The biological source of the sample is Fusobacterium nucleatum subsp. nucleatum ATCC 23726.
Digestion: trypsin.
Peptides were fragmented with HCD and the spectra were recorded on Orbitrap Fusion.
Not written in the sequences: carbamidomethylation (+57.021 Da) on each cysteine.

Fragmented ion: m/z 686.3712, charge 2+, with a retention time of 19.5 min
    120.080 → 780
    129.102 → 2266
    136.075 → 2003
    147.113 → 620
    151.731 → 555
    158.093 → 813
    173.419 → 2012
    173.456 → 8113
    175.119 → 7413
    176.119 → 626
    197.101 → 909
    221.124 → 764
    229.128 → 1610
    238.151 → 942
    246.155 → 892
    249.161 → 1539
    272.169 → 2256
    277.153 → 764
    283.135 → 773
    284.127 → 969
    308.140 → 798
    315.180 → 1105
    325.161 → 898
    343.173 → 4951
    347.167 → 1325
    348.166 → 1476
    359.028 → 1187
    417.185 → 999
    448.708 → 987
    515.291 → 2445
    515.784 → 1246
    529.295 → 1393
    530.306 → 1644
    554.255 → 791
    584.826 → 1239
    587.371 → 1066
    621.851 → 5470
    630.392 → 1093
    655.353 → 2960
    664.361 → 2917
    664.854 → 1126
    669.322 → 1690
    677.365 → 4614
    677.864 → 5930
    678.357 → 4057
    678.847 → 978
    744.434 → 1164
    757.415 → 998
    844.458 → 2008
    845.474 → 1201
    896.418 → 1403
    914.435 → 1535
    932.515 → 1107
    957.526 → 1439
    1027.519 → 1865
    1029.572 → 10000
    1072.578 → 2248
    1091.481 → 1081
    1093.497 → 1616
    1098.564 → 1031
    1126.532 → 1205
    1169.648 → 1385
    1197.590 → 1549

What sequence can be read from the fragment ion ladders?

The precursor sits at m/z 686.3712 with charge 2+, so the neutral mass is 1370.728 Da.

y series, C-terminal end first, starting from the mass of water plus a proton (19.018):
y1 175.119: +156.101 = R
y2 246.155: +71.036 = A
y? 630.392: +384.237 = an unassigned stretch
y? 744.434: +114.042 = N
y? 845.474: +101.040 = T
y? 932.515: +87.041 = S
y? 1029.572: +97.057 = P
Delta mass, final y ion to intact peptide (MH+): 342.16 = possibly R + W (order not shown)

b ions read from the N-terminal end; the starting point is a proton (1.007):
b? 343.173: +342.166 = possibly R + W (order not shown)
b? 914.435: +571.262 = an unassigned stretch
b? 1027.519: +113.084 = L/I
Last b ion to whole peptide (MH+, less water): 326.21 = an unassigned stretch

From b 914.435, y 630.392 and the neutral mass: 172.08 = possibly A + T (order not shown)
From b 1027.519, y 246.155 and the neutral mass: 99.07 = V

What the steps support is [342.166]PSTN[172.08]LVAR; they leave the rest open. Read L as L or I.

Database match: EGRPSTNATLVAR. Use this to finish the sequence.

342.166 = EGR (calculated 342.165)
172.08 = AT (calculated 172.085)
Total: 1370.727 Da calculated, 1370.728 Da from the precursor.

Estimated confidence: 99%
Labelled peaks:
m/z 158.093: y1-NH3
m/z 175.119: y1
m/z 229.128: y2-NH3
m/z 246.155: y2
m/z 315.180: a3
m/z 325.161: b3-H2O
m/z 343.173: b3
m/z 448.708: b9-H2O++
m/z 515.291: y10++
m/z 584.826: y11-NH3++
m/z 621.851: y12++
m/z 630.392: y6
m/z 677.365: precursor-H2O++
m/z 677.864: precursor-NH3++
m/z 744.434: y7
m/z 845.474: y8
m/z 896.418: b9-H2O
m/z 914.435: b9
m/z 932.515: y9
m/z 1027.519: b10
m/z 1029.572: y10